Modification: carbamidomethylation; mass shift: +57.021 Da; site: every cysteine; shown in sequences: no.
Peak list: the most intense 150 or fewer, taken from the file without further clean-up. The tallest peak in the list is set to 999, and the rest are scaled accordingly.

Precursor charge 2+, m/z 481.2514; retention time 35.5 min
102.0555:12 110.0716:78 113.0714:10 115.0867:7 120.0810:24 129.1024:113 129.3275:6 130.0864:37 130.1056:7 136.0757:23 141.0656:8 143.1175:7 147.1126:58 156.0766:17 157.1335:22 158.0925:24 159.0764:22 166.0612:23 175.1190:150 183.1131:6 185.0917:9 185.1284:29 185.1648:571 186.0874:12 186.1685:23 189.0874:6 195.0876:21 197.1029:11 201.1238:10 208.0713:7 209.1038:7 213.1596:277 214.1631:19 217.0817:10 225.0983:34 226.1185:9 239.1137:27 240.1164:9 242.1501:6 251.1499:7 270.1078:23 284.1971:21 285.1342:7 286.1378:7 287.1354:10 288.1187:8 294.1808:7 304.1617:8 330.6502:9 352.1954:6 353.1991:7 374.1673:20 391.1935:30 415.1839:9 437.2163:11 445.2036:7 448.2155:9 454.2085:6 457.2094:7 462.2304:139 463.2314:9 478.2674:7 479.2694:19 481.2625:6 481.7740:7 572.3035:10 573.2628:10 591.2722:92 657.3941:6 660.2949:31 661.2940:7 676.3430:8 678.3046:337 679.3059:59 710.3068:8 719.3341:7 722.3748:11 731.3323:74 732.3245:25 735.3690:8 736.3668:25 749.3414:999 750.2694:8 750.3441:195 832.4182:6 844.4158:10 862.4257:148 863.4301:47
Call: VLASEASER
Certainty: very strong
Modified residues: none; Molecular formula: C39H68N12O16; Theoretical neutral mass: 960.4876 Da; Error: +0.6 ppm; Backbone bonds with an ion: 8 of 8; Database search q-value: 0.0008; Precursor neutral mass: 960.488 Da; Order taken from the database: none
Peak annotations:
102.0555 immonium E
141.0656 int AS-H2O
157.1335 int LA-CO
158.0925 y(1)-NH3
159.0764 int AS
175.1190 y(1)
185.1284 int LA
185.1648 a(2)
186.1685 a(2) isotope
189.0874 int SE-CO
213.1596 b(2)
214.1631 b(2) isotope
217.0817 int SE
270.1078 int ASE-H2O
284.1971 b(3)
287.1354 y(2)-NH3
288.1187 int ASE
304.1617 y(2)
330.6502 y(6)-H2O++
374.1673 y(3)-NH3
391.1935 y(3)
445.2036 y(4)-NH3
462.2304 y(4)
463.2314 y(4) isotope
573.2628 y(5)-H2O
591.2722 y(5)
660.2949 y(6)-H2O
661.2940 y(6)-H2O isotope
678.3046 y(6)
679.3059 y(6) isotope
731.3323 y(7)-H2O
749.3414 y(7)
750.3441 y(7) isotope
844.4158 y(8)-H2O
862.4257 y(8)
863.4301 y(8) isotope

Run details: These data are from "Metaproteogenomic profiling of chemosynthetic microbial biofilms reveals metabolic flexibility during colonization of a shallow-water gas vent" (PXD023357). Recorded for this sample: organism: microbial mat metagenome (Epsilon- and Gammaproteobacteria); material: filamentous microbial biofilm; setting: shallow-water marine gas vent, about 3 m depth; extract: total protein, Laemmli buffer and urea, in-gel trypsin digest; method: label-free nanoLC-MS/MS, C18, Q Exactive HF, data-dependent acquisition. The proteins underwent trypsin digestion.